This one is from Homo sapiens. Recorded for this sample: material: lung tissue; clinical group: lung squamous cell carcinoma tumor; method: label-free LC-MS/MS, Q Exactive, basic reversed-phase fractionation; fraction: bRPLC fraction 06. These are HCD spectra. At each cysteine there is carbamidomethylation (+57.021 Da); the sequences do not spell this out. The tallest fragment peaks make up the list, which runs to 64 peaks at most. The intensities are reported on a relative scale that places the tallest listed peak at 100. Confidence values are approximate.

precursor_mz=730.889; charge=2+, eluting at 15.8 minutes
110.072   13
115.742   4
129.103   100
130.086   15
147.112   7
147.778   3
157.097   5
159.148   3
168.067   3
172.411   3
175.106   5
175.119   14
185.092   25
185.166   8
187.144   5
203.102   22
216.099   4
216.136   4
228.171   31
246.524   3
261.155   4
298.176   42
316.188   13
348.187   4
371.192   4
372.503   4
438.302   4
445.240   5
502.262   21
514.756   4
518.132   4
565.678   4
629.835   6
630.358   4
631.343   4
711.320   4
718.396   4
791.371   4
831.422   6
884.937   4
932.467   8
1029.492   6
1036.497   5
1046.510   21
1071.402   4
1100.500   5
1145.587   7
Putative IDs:
1. TTLVNTNSKGPSNK (prob. 0.99)
Modified residues: none
Matched intensity: 67%
Cleavages seen: 9 of 13
Protein match: Catenin alpha-1 (CTNNA1, P35221)
Position in protein: 37-50
Observed mass: 1459.763 Da
Stretches of unproven order: N5-S8
Peaks accounted for:
y1-H2O 129.103
y1-NH3 130.086
y1 147.112
a2 175.106
b2-H2O 185.092
b2 203.102
internal NT 216.099
internal SK 216.136
y2 261.155
b3-H2O 298.176
b3 316.188
y3 348.187
y4 445.240
y5 502.262
y10-H2O 2+ 514.756
y12 2+ 629.835
b8 831.422
y10-NH3 1029.492
y10 1046.510
y11 1145.587